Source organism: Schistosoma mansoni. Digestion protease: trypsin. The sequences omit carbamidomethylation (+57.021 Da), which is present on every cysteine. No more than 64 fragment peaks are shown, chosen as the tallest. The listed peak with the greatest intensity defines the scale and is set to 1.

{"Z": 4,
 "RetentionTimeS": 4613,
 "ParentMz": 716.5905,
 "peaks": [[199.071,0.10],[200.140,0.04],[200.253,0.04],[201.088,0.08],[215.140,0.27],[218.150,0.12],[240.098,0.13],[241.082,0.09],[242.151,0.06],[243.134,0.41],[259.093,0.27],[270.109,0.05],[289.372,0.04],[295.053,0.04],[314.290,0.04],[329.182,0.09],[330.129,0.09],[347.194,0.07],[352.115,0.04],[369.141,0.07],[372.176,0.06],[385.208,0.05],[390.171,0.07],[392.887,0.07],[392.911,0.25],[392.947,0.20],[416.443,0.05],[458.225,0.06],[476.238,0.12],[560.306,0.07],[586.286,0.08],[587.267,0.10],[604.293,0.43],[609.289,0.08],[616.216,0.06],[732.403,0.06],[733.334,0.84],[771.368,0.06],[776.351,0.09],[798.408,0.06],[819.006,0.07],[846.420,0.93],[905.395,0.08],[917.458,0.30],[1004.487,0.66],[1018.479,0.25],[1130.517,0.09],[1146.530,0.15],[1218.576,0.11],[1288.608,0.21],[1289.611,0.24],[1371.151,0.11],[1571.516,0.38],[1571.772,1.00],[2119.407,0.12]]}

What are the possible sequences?
LEM[+15.9949]EKEELQAALEEAESALEQEEAK
Certainty: 0.99

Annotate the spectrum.
- 218.150: y2
- 347.194: y3
- 476.238: y4
- 604.293: y5
- 733.334: y6
- 846.420: y7
- 917.458: y8
- 1004.487: y9
- 243.134: b2
- 390.171: b3
- 776.351: b6
- 905.395: b7
- 1018.479: b8
- 1146.530: b9
- 609.289: b10++
- 1288.608: b11
- 1130.517: b20++
- 200.140: y2-H2O
- 329.182: y3-H2O
- 458.225: y4-H2O
- 586.286: y5-H2O
- 587.267: y5-NH3
- 215.140: a2
- 201.088: EA internal
- 241.082: EE-H2O internal
- 242.151: LQ internal
- 259.093: EE internal
- 330.129: EEA internal
- 372.176: EEL internal
- 385.208: AALE internal
- 1289.611: b11 isotope

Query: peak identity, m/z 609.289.
At m/z 609.289: b10++, corresponding to the first 10 residues (LEMEKEELQA), charge 2+.

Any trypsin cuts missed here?
The chain stayed uncut after K5, which makes 1.